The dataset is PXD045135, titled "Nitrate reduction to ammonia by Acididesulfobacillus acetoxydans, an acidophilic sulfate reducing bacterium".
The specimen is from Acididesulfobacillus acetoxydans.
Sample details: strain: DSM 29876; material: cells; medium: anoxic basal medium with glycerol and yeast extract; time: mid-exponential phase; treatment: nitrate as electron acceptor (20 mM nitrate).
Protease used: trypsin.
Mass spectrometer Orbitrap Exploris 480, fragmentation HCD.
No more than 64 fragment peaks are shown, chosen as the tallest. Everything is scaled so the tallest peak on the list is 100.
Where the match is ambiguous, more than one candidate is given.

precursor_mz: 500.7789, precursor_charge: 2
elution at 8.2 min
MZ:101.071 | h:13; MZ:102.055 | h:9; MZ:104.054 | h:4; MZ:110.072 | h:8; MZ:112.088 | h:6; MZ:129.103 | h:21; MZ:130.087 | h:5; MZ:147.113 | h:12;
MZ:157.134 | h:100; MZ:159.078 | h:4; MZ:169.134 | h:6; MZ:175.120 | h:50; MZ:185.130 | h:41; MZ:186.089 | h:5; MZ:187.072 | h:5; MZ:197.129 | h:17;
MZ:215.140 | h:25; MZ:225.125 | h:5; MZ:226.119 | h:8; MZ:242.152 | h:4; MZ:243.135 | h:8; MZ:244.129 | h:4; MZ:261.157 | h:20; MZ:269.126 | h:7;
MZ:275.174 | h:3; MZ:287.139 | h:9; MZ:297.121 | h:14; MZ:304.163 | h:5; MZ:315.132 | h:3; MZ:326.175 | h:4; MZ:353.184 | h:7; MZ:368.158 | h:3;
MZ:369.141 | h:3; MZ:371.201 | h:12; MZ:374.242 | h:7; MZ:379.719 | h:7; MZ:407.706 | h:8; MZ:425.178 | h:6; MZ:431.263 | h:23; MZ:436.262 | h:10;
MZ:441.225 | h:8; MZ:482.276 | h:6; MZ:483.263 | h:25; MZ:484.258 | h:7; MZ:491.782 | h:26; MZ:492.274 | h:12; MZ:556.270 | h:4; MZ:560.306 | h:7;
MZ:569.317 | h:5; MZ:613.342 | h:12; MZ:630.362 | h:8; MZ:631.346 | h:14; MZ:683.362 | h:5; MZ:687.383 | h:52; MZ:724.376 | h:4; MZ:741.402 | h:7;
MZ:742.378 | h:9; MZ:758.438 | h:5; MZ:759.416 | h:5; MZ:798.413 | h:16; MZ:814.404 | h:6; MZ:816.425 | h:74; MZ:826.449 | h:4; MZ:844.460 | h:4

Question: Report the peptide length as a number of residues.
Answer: 10 residues long.

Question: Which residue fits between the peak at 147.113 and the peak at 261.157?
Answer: The residue matching the gap of 114.044 is asparagine (N), residue mass 114.043.

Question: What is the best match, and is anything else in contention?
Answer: ALEGQAGINK (99%)

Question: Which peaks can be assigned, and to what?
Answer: y(1) = 147.113, y(2) = 261.157, y(3) = 374.242, y(4) = 431.263, y(6) = 630.362, y(7) = 687.383, y(8) = 816.425, b(2) = 185.130, y(1)-H2O = 129.103, y(1)-NH3 = 130.087, y(2)-NH3 = 244.129, y(8)-H2O = 798.413, b(4)-H2O = 353.184, a(2) = 157.134, int(EG-CO) = 159.078, int(GQ) = 186.089, int(EG) = 187.072, int(LE-CO) = 215.140, int(LE-H2O) = 225.125, int(AGI) = 242.152, int(LE) = 243.135, int(EGQ-H2O) = 297.121, int(EGQ) = 315.132, imm Q = 101.071, imm E = 102.055

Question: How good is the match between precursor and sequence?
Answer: Expected m/z 500.7747; deviation +8.3 ppm.

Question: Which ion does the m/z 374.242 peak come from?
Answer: The identity of the m/z 374.242 peak is y(3): the last 3 residues (INK), charge 1+.

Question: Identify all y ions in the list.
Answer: y1, y2, y3, y4, y6, y7 and y8.